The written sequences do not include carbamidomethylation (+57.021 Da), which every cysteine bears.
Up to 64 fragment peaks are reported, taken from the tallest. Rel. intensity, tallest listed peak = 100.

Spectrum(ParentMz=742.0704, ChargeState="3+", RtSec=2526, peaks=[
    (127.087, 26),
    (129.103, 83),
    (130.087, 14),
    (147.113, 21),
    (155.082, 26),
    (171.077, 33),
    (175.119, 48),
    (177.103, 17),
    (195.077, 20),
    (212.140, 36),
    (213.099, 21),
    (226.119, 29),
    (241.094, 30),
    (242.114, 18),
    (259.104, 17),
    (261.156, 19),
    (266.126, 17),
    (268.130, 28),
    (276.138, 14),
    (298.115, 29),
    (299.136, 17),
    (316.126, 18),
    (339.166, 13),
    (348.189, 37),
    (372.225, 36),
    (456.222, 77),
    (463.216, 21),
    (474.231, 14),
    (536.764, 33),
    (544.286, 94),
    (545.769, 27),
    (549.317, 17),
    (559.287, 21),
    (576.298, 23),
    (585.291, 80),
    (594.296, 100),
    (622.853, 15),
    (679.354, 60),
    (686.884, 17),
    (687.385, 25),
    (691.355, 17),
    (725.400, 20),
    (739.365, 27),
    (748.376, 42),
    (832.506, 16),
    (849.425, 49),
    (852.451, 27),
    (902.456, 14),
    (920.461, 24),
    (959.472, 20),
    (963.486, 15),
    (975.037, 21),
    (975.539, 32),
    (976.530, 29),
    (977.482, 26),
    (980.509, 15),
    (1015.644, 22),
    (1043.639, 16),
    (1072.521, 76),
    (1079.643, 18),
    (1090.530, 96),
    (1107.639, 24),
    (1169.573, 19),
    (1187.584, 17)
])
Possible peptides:
1. KM(ox)PPRVPTAIHQLYLDSNK (prob. 99%)
PTMs: oxidation on M2
Chemical formula: C99H162N28O28S
Error: +2.7 ppm
Bond coverage: 10 of 18
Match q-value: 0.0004
Measured neutral mass: 2223.189 Da
Order not fixed by the main ion series: K1-M2, P3-I10
Fragment matches: {"y1-H2O+": 129.103, "y1-NH3+": 130.087, "y1+": 147.113, "b2-CH4SO+": 212.140, "y2+": 261.156, "b2+": 276.138, "y3+": 348.189, "y4+": 463.216, "y9++": 559.287, "y5+": 576.298, "b11++": 622.853, "b12++": 686.884, "b12++ isotope": 687.385, "y6+": 739.365, "y7+": 852.451, "y8-NH3+": 963.486, "y17++": 975.037, "y17++ isotope": 975.539, "y8+": 980.509, "b10-CH4SO+": 1043.639, "a10+": 1079.643, "b10+": 1107.639}

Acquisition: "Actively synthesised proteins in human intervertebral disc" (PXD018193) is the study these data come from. Taxonomy: Homo sapiens. Recorded for this sample: material: annulus fibrosus; clinical group: adolescent idiopathic scoliosis (young, non-degenerated); treatment: ex vivo explant culture with heavy arginine and lysine in hypoxia (1% oxygen); time: 7 days; medium: arginine- and lysine-free alpha-MEM with 10% dialysed FBS, Arg6 and Lys4. The enzyme used for digestion was trypsin. Spectra from Orbitrap Fusion Lumos, fragmentation method HCD.